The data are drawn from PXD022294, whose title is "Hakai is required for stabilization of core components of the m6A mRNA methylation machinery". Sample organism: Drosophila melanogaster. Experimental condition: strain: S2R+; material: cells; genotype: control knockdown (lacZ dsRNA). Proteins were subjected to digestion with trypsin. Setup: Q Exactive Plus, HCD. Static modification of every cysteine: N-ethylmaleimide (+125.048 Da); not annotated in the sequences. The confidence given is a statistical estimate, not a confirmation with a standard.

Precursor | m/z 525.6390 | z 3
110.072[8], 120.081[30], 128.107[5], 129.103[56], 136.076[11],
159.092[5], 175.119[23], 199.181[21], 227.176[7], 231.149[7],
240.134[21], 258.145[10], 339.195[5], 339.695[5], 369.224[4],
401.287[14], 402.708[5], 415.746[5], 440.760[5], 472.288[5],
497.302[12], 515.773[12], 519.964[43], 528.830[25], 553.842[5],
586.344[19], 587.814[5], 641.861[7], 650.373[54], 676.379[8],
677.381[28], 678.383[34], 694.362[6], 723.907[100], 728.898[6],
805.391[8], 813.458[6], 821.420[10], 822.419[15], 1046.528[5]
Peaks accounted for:
723.907 y12++
650.373 y11++
519.964 p-NH3+++
120.081 imm. F
528.830 y9++
175.119 y1+
199.181 int(LI-CO)
586.344 y10++
401.287 y3+
227.176 int(LI)
641.861 y11-NH3++
813.458 y7-NH3+
415.746 y7++
472.288 y8++
587.814 b10++
Candidate sequences:
  KFQDLIGRTDLLR - 99%
Elemental formula: C70H119N21O20; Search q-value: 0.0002; Order not fixed by the main ion series: G7-D10